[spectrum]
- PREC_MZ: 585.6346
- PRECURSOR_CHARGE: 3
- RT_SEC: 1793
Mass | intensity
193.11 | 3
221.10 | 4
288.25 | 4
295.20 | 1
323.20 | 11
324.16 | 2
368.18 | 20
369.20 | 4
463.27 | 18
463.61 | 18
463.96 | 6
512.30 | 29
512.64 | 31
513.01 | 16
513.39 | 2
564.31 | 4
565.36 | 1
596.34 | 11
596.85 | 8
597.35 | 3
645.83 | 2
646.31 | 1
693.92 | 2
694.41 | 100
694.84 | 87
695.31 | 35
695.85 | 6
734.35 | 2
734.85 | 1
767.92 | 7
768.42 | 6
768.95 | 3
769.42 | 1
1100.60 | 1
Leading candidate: GYFPVPPIDHTQDLR - high
PTMs: none
Elemental formula: C81H119N21O23
Calculated mass: 1753.8788 Da
Intensity explained: 46%
Backbone bonds with an ion: 4 of 14
Protein match: Glutamine synthetase (Blon_1893, B7GTQ8)
Location: 186-200
Organism: Bifidobacterium longum
Ions assigned: 193.11: a2, 221.10: b2, 288.25: y2, 368.18: b3, 369.20: b3 isotope, 463.27: y12^3+, 512.64: y13^3+, 564.31: b5, 565.36: b5 isotope, 596.34: y10^2+, 694.41: y12^2+, 734.35: b13^2+, 767.92: y13^2+

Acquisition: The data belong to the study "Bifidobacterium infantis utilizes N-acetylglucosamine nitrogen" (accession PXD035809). The study's record names Bifidobacterium longum subsp. infantis and Bifidobacterium longum subsp. infantis ATCC 15697 = JCM 1222 = DSM 20088. Experimental condition: strain: ATCC 15697 (UMA 272); material: cells; medium: modified MRS with L-cysteine 0.03% only; time: mid-exponential phase. The proteins were cleaved with trypsin. For these measurements the instrument was Orbitrap Fusion. The fragment scans are low resolution (about ±0.5 m/z).